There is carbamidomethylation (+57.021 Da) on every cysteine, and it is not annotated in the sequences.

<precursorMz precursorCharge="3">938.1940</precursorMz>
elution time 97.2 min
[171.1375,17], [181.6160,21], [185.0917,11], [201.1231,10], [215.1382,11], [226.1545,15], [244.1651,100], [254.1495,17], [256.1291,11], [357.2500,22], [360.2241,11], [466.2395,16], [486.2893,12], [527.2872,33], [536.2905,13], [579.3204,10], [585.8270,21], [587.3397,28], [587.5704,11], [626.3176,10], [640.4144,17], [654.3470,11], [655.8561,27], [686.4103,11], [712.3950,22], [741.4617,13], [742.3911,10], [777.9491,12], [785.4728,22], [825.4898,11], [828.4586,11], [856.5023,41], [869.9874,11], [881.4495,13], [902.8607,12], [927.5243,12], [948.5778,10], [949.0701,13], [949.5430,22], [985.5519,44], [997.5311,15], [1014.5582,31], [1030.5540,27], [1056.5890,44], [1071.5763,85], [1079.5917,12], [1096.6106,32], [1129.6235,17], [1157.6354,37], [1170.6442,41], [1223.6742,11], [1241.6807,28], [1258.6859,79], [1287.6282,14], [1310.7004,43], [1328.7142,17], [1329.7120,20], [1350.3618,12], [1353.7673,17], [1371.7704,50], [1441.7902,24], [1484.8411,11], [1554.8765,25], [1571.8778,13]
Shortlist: {"VVRTAITDASGVASLLTTAEAVVTEIPK": "almost certain, 99%"}
PTMs: none; Monoisotopic mass: 2811.5593 Da; Precursor error: +0.3 ppm; Bond coverage: 19 of 27; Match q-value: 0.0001; Organism: Drosophila melanogaster; Order not fixed by the main ion series: V1-I6, D8-A9, E20-A21, P27-K28
Peak assignments: 201.1231 -> internal SL, 215.1382 -> internal IT, 226.1545 -> y2-H2O, 244.1651 -> y2, 357.2500 -> y3, 486.2893 -> y4, 527.2872 -> b11-H2O 2+, 536.2905 -> b11 2+, 579.3204 -> y11 2+, 585.8270 -> b12 2+, 587.3397 -> y5, 640.4144 -> b6, 655.8561 -> b14-H2O 2+, 686.4103 -> y6, 712.3950 -> b15-H2O 2+, 741.4617 -> b7, 777.9491 -> b16 2+, 785.4728 -> y7, 828.4586 -> b17 2+, 869.9874 -> b18-H2O 2+, 927.5243 -> b9, 985.5519 -> y9, 997.5311 -> b10-NH3, 1014.5582 -> b10, 1056.5890 -> y10, 1071.5763 -> b11, 1157.6354 -> y11, 1170.6442 -> b12, 1223.6742 -> b13-H2O, 1241.6807 -> b13, 1258.6859 -> y12, 1310.7004 -> b14-H2O, 1328.7142 -> b14, 1329.7120 -> b14 M+1, 1353.7673 -> y13-H2O, 1371.7704 -> y13, 1441.7902 -> b15, 1484.8411 -> y14, 1554.8765 -> b16, 1571.8778 -> y15

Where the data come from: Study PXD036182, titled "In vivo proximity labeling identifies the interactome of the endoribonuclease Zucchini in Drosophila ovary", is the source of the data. The sample material stems from Drosophila melanogaster. Sample details: material: ovary; genotype: transgenic Zucchini-TurboID; treatment: bait: Zucchini-TurboID; extract: streptavidin-enriched biotinylated peptides. Digestion was done with trypsin. The spectra come from Orbitrap Eclipse, and fragmentation was by HCD.